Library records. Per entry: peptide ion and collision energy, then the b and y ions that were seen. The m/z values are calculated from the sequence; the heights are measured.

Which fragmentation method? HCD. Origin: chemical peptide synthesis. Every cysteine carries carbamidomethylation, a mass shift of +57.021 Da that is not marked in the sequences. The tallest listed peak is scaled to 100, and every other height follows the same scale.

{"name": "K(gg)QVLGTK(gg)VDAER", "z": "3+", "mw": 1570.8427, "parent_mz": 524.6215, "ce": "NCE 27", "peak_mz": [175.119, 295.151, 304.162, 371.204, 375.199, 416.220, 466.743, 470.272, 490.226, 492.285, 495.254, 541.819, 551.796, 583.356, 589.294, 601.330, 640.378, 665.360, 741.425, 831.432, 983.563, 989.501], "rel": [10, 2, 3, 12, 24, 27, 21, 21, 93, 14, 20, 6, 18, 19, 100, 11, 10, 4, 19, 10, 4, 8], "label": ["y1", "y5²⁺", "y2", "b2", "y3", "y6²⁺", "y7²⁺", "b3", "y4", "b7²⁺", "y8²⁺", "b8²⁺", "y9²⁺", "b4", "y5", "y10²⁺", "b5", "y11²⁺", "b6", "y6", "b7", "y8"]}

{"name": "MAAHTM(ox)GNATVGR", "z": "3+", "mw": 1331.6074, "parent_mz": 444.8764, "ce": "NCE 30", "peak_mz": [175.119, 203.085, 216.632, 232.140, 331.209, 411.181, 415.668, 432.257, 503.294, 512.229, 530.254, 565.772, 601.291, 617.337, 674.358, 716.285, 821.393, 830.328, 901.365, 922.441], "rel": [22, 9, 4, 42, 78, 6, 6, 100, 66, 6, 32, 24, 64, 8, 38, 9, 9, 8, 5, 31], "label": ["y1", "b2", "y4²⁺", "y2", "y3", "b4", "b8²⁺", "y4", "y5", "b5", "y10²⁺", "y11²⁺", "y12²⁺", "y6", "y7", "b7", "y8", "b8", "b9", "y9"]}

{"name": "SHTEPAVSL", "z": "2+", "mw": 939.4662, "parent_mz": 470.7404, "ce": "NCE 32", "peak_mz": [110.071, 132.102, 219.134, 225.098, 276.624, 312.143, 318.202, 326.146, 405.193, 455.188, 552.241, 623.278, 722.347, 809.379], "rel": [4, 55, 100, 40, 6, 3, 1, 19, 3, 58, 7, 66, 25, 5], "label": ["immonium H", "y1", "y2", "b2", "b5²⁺", "b6²⁺", "y3", "b3", "b8²⁺", "b4", "b5", "b6", "b7", "b8"]}

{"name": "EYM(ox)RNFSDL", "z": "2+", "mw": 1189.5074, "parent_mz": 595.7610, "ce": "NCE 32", "peak_mz": [132.102, 247.129, 293.113, 334.161, 710.293, 751.373, 857.361, 898.409, 944.393, 1059.420], "rel": [100, 73, 9, 9, 23, 40, 21, 41, 23, 40], "label": ["y1", "y2", "b2", "y3", "b5", "y6", "b6", "y7", "b7", "b8"]}

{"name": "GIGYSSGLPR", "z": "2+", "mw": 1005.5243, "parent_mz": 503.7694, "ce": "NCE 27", "peak_mz": [171.113, 175.119, 228.134, 272.172, 308.674, 385.256, 390.206, 391.198, 418.717, 442.277, 475.259, 478.230, 529.309, 616.341, 779.405, 836.426], "rel": [24, 2, 13, 9, 1, 1, 2, 3, 1, 10, 1, 2, 22, 69, 12, 100], "label": ["b2", "y1", "b3", "y2", "y6²⁺", "y3", "y7²⁺", "b4", "y8²⁺", "y4", "y9²⁺", "b5", "y5", "y6", "y7", "y8"]}

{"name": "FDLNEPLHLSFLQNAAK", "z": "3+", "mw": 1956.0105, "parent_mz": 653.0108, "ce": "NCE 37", "peak_mz": [147.113, 218.150, 263.103, 289.187, 376.187, 403.230, 490.230, 531.289, 564.812, 583.796, 619.272, 621.354, 644.373, 669.880, 791.423, 847.965, 870.441, 878.473, 905.478, 966.468, 991.557, 1128.616, 1166.584, 1241.700, 1338.753], "rel": [39, 31, 100, 21, 6, 26, 3, 19, 30, 2, 3, 4, 14, 18, 33, 5, 3, 60, 7, 3, 40, 21, 5, 4, 12], "label": ["y1", "y2", "b2", "y3", "b3", "y4", "b4", "y5", "y10²⁺", "b10²⁺", "b5", "y11²⁺", "y6", "y12²⁺", "y14²⁺", "y15²⁺", "b15²⁺", "y8", "y16²⁺", "b8", "y9", "y10", "b10", "y11", "y12"]}

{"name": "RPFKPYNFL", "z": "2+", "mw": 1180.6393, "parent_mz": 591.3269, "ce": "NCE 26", "peak_mz": [132.102, 254.161, 279.170, 393.213, 395.224, 401.230, 452.245, 525.780, 529.325, 653.329, 789.441, 903.484, 1025.546], "rel": [15, 12, 26, 7, 8, 11, 18, 100, 40, 25, 32, 23, 15], "label": ["y1", "b2", "y2", "y3", "b6²⁺", "b3", "b7²⁺", "b8²⁺", "b4", "y5", "b6", "b7", "y8"]}